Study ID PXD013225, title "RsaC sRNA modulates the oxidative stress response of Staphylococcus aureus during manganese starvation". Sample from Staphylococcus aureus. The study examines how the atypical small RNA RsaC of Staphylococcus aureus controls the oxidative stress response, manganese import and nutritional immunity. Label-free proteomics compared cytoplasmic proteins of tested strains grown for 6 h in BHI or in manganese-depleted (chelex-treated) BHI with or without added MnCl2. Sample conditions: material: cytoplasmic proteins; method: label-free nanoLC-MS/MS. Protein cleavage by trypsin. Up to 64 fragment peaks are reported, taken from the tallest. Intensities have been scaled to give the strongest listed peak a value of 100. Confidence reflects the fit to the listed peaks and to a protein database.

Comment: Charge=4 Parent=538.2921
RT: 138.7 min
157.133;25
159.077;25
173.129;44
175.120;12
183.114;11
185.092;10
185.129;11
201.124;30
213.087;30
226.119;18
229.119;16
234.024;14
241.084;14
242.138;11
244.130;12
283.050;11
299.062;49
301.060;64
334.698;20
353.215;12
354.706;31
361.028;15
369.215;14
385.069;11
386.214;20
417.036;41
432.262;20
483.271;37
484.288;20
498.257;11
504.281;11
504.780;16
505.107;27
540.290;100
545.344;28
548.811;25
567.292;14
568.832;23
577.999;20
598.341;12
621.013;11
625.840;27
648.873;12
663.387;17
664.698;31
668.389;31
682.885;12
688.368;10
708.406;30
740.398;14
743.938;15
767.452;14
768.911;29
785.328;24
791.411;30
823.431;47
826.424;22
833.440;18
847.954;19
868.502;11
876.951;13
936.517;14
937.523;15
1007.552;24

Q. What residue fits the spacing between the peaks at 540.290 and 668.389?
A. Observed difference: 128.099. Matching residue: lysine (K). Residue mass: 128.095.

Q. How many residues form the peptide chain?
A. A total of 21 residues.

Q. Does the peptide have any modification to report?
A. No, nothing to report.

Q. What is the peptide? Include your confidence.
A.
- SAMEHGLKTVEVTVKGPGPGR | almost certain

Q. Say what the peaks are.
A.
  159.077 b2+
  175.120 y1+
  242.138 y5++
  334.698 y7++
  386.214 y4+
  483.271 y5+
  484.288 y10++
  540.290 y6+
  548.811 y11++
  577.999 y17+++
  598.341 y12++
  621.013 y18+++
  648.873 y13++
  664.698 y19+++
  668.389 y7+
  688.368 y20+++
  767.452 y8+
  868.502 y9+

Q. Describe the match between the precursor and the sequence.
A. Calculated m/z 538.2901 implies an error of +3.7 ppm.

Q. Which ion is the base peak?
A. That's y6+ at m/z 540.290, in other words the last 6 residues (GPGPGR), charge 1+.